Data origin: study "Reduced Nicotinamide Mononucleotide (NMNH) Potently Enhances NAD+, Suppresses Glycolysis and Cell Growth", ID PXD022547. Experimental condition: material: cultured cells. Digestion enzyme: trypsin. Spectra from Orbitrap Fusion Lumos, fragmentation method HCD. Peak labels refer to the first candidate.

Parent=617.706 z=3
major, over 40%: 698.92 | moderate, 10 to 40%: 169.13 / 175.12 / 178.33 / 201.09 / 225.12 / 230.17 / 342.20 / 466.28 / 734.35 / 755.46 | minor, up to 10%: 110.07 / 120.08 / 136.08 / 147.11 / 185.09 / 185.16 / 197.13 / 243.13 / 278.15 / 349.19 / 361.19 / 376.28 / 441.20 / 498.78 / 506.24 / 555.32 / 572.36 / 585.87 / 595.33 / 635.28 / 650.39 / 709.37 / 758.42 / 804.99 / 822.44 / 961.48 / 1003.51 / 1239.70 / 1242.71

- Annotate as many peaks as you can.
  175.12 y1; 585.87 y7^2+; 650.39 y8^2+; 698.92 y9^2+; 755.46 y10^2+; 804.99 y11^2+; 243.13 b2; 342.20 b3; 225.12 b2-H2O; 110.07 immonium H; 120.08 immonium F; 230.17 whole tag

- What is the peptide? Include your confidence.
  [Acetyl]-SLVIPEK[TMT6plex]FQHILR 0.99